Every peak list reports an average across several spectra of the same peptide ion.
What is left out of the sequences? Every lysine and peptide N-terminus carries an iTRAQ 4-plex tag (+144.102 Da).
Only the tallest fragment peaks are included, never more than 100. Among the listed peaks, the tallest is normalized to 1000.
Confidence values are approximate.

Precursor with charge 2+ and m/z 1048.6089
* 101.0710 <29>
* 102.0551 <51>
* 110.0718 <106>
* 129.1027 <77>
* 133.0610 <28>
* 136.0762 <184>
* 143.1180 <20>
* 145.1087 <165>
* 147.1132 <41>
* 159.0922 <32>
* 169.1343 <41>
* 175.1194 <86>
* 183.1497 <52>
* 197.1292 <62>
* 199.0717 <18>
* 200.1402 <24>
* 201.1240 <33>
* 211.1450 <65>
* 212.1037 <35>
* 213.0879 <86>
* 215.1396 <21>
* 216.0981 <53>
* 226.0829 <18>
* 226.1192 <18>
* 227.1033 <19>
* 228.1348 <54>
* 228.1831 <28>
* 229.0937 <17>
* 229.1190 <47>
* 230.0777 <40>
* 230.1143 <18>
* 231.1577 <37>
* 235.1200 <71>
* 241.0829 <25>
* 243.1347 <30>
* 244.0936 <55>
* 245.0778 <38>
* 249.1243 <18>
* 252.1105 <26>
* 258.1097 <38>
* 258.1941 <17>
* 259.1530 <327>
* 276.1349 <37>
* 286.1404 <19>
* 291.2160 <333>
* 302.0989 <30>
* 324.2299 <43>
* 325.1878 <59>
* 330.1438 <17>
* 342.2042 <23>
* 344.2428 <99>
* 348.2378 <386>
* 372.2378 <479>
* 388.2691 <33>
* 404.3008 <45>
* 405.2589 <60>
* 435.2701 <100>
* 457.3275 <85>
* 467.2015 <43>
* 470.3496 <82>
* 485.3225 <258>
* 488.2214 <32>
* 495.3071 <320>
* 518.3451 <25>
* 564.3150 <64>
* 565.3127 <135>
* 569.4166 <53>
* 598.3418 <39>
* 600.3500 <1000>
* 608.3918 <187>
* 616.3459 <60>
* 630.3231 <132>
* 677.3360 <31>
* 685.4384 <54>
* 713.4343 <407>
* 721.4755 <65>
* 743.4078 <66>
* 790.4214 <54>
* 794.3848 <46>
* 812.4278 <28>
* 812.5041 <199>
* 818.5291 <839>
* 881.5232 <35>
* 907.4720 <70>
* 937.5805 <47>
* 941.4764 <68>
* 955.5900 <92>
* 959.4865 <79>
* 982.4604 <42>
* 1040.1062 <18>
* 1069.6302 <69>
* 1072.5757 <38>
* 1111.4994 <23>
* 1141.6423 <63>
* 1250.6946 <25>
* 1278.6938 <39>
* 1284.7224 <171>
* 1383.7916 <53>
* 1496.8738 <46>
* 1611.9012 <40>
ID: NLIDLVSQNHPLLFGK
Posterior probability: 99%
PTMs: only the fixed ones
Chemical formula: C91[13C]6H158N24[15N]2O25
Calculated monoisotopic mass: 2095.2033 Da
Share of listed intensity explained: 70%
Residues the ladder does not order: S7-Q8
Peak assignments:
* 600.35 = b_4
* 818.53 = y_6
* 372.24 = b_2
* 713.43 = b_5
* 348.24 = y_2
* 291.22 = y_1
* 259.15 = b_1
* 495.31 = y_3
* 485.32 = b_3
* 812.50 = b_6
* 608.39 = y_4
* 1284.72 = y_10
* 145.11 = tag ion
* 110.07 = imm. H
* 344.24 = a_2
* 955.59 = y_7
* 457.33 = a_3
* 235.12 = internal HP
* 1069.63 = y_8
* 211.15 = internal PL
* 721.48 = y_5
* 1141.64 = b_9
* 685.44 = a_5
* 1383.79 = y_11
* 216.10 = internal SQ
* 183.15 = internal PL-28
* 229.12 = internal ID
* 1496.87 = y_12
* 324.23 = internal PLL
* 467.20 = internal SQNH
* 1611.90 = y_13
* 1278.69 = b_10
* 231.16 = a_1
* 881.52 = b_7-18
* 201.12 = internal ID-28
* 101.07 = imm. Q
* 252.11 = internal NH
* 1250.69 = a_10
* 342.20 = internal LID
* 1040.11 = precursor-17^2
* 330.14 = internal SQN

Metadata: Sample origin: Plasmodium falciparum. The peptide ions were fragmented by HCD.